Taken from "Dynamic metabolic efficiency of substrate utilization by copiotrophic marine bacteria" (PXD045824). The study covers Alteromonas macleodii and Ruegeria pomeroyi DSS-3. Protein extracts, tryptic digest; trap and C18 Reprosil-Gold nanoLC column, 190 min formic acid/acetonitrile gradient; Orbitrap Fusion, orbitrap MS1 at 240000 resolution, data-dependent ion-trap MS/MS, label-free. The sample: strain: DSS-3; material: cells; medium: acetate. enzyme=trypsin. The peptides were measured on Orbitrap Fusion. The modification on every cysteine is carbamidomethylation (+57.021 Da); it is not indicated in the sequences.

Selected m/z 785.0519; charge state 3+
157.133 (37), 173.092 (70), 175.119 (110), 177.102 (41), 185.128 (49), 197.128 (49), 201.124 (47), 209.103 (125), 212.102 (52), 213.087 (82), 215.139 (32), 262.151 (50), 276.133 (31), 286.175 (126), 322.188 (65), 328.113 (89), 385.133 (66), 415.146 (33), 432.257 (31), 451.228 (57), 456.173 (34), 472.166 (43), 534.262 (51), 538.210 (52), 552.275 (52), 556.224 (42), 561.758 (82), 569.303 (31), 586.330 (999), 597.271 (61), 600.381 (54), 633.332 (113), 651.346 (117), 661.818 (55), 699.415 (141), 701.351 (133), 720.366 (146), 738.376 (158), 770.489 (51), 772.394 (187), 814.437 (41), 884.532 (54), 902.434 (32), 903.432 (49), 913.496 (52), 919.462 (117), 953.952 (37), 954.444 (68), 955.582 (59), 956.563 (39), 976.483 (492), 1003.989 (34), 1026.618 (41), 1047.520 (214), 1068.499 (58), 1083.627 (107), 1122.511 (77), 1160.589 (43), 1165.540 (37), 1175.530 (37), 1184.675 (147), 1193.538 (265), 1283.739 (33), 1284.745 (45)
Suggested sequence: AHLETVSPDDGALAGFADPNLSR - very strong, 99%
Molecular formula: C101H157N29O36
Calculated monoisotopic mass: 2352.1346 Da
Matched intensity: 72%
Protein: Transcriptional regulator, AraC family (SPO0258, Q5LX50)
Location: 195-217
Observed mass: 2352.134 Da
Stretches of unproven order: A1-H2, P8-G11, P19-L21
Fragment annotation:
175.12,y_1 +R
262.15,y_2 +S
586.33,y_5 +PNL
701.35,y_6 +D
772.39,y_7 +A
919.46,y_8 +F
976.48,y_9 +G
1047.52,y_10 +A
209.10,b_2 +AH
322.19,b_3 +L
451.23,b_4 +E
552.28,b_5 +T
651.35,b_6 +V
738.38,b_7 +S
1122.51,b_11
561.76,b_11++
1193.54,b_12 +A
597.27,b_12++
569.30,y_5-NH3
902.43,y_8-NH3
534.26,b_5-H2O
633.33,b_6-H2O
720.37,b_7-H2O
1175.53,b_12-H2O
1165.54,a_12
157.13,internal AL-CO
185.13,internal AL
201.12,internal TV
212.10,internal PN
213.09,internal PD
276.13,internal AGF
328.11,internal PDD
385.13,internal PDDG
415.15,internal SPDD
456.17,internal PDDGA
Likely also present: TAIVTGAANGIGLAIAR/2 at m/z 784.96, with b_2 173.09, b_3 286.18, y_6 600.38, y_8 770.49, y_9 884.53, y_12 1083.63, y_13 1184.68, y_14 1283.74